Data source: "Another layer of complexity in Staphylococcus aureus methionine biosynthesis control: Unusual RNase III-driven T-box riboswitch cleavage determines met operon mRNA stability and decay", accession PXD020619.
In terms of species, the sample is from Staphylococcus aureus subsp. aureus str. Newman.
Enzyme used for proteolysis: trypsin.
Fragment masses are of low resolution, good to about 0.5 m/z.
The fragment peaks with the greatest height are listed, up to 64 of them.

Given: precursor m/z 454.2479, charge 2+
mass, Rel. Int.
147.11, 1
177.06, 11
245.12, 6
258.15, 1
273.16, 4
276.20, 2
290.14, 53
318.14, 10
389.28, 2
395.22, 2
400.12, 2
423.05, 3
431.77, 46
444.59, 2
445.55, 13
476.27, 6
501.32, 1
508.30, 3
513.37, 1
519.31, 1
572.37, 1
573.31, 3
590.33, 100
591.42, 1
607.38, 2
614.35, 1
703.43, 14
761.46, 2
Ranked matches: no peptide assigned